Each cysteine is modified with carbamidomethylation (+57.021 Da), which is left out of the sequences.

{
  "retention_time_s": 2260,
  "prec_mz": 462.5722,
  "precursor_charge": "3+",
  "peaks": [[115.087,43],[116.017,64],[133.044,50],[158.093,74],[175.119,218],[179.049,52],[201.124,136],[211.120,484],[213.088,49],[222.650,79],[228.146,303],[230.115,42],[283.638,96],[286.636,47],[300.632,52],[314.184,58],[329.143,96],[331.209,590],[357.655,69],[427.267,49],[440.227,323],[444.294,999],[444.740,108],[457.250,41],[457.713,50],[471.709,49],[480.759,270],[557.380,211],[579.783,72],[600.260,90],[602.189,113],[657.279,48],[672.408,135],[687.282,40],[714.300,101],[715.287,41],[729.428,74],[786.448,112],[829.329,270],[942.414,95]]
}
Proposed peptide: ARPN(+0.98)CGGN(+0.98)LLGVR
Assignment confidence: 0.98
Modified residues: deamidation on N4 and deamidation on N8; Molecular formula: C56H96N20O19S; Precursor error: +4.8 ppm; Matched intensity: 83%; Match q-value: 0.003; Taxon: Homo sapiens; Observed mass: 1384.695 Da
Peak assignments: {"133.044": "immonium C(cam)", "158.093": "y1-NH3", "175.119": "y1", "211.120": "b2-NH3", "213.088": "PN(+0.98) internal", "222.650": "y4++", "228.146": "b2", "300.632": "b5++", "314.184": "y3-NH3", "329.143": "b6++", "331.209": "y3", "357.655": "b7++", "427.267": "y4-NH3", "440.227": "b4", "444.294": "y4", "471.709": "b9++", "557.380": "y5", "579.783": "y11++", "600.260": "b5", "602.189": "PN(+0.98)CGGN(+0.98) internal", "657.279": "b6", "672.408": "y6", "714.300": "b7", "729.428": "y7", "786.448": "y8", "829.329": "b8", "942.414": "b9"}

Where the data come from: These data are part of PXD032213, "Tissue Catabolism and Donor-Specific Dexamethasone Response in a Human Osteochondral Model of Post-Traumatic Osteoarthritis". Species sampled: Homo sapiens. The enzyme used for digestion was trypsin. Peptides were fragmented with HCD and the spectra were recorded on Q Exactive HF-X.